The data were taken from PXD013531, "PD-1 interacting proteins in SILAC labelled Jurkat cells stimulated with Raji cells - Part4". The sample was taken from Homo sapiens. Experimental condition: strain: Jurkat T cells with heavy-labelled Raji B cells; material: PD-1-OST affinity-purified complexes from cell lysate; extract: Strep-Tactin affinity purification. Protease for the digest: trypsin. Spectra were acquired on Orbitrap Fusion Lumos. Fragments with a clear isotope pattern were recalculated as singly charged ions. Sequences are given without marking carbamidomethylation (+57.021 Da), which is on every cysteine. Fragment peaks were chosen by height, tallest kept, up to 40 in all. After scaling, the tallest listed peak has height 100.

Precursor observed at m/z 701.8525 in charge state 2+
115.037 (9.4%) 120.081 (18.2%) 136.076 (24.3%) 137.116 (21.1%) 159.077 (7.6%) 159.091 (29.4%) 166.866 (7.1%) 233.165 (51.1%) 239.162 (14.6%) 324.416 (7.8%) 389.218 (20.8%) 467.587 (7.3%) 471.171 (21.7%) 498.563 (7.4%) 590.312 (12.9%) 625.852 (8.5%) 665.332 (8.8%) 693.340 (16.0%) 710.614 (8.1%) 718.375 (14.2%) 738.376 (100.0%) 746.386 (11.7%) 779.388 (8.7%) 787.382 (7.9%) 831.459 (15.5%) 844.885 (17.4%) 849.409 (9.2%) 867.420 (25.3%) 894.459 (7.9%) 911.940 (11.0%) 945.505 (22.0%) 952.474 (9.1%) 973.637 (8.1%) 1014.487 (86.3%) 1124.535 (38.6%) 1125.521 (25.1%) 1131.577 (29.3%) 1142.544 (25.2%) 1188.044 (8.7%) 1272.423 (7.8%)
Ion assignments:
y6	738.376
y7	867.420
y8	1014.487
y9	1142.544
b3	389.218
b5	665.332
y1-H2O	137.116
y7-H2O	849.409
y9-H2O	1124.535
y9-NH3	1125.521
a2	233.165
parent-NH3++	693.340
internal-PEED	471.171
Imm-F	120.081
Ranked matches:
1. FIQFEPEEDIK[Label:13C(6)15N(2)]	90%
PTMs: a heavy SILAC label on K11
Calculated mass: 1401.6907 Da
Mass error: -0.2 ppm
Bond coverage: 4 of 10
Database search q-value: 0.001